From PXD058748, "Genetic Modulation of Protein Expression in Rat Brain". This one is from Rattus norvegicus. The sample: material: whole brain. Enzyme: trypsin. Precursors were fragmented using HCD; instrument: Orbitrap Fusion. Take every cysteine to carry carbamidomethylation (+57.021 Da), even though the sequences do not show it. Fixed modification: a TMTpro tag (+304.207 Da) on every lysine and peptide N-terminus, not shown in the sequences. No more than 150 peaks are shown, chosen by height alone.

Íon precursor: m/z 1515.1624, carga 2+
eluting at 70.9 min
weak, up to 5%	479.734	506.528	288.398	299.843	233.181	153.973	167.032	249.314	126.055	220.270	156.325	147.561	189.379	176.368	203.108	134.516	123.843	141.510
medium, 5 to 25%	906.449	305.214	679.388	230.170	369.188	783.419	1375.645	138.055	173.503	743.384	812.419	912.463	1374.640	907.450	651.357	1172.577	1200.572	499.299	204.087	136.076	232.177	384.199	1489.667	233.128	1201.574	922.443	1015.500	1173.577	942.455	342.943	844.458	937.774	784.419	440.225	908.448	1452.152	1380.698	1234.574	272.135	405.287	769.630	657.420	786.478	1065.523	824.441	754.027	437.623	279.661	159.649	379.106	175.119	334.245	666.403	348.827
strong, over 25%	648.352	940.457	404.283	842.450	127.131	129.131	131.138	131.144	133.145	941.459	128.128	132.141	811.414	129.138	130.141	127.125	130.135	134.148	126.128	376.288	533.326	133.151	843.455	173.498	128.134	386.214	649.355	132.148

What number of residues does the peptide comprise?
The peptide is 23 residues long.

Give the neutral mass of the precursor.
3028.310 Da. Working: subtract the proton mass 1.00728 from the m/z, then multiply by 2.

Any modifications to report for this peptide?
Yes, the following: oxidation on M12 and oxidation on M19.

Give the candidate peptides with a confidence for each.
1) VEDYEPYPDDGM(ox)GYGDYPM(ox)LPNR: confident, 99%

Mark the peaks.
126.128 [reporter ion], 127.125 [reporter ion], 127.131 [reporter ion], 128.128 [reporter ion], 128.134 [reporter ion], 129.131 [reporter ion], 129.138 [reporter ion], 130.135 [reporter ion], 130.141 [reporter ion], 131.138 [reporter ion], 131.144 [reporter ion], 132.141 [reporter ion], 132.148 [reporter ion], 133.145 [reporter ion], 133.151 [reporter ion], 134.148 [reporter ion], 136.076 [Imm-Y], 175.119 [y1], 272.135 [y2-NH3], 305.214 [intact tag], 369.188 [y3-NH3], 376.288 [a1], 386.214 [y3], 404.283 [b1], 405.287 [b1 13C], 499.299 [y4], 533.326 [b2], 648.352 [b3], 649.355 [b3 13C], 679.388 [y6-CH4SO], 743.384 [y6], 783.419 [a4], 784.419 [a4 13C], 811.414 [b4], 812.419 [b4 13C], 842.450 [y7-CH4SO], 843.455 [y7-CH4SO 13C], 844.458 [y7-CH4SO 13C2], 906.449 [y7], 907.450 [y7 13C], 908.448 [y7 13C2], 912.463 [a5], 922.443 [b5-H2O], 940.457 [b5], 941.459 [b5 13C], 942.455 [b5 13C2], 1172.577 [a7], 1173.577 [a7 13C], 1200.572 [b7], 1201.574 [b7 13C]

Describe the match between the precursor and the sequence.
The deviation from the calculated m/z of 1515.1606 is +1.2 ppm.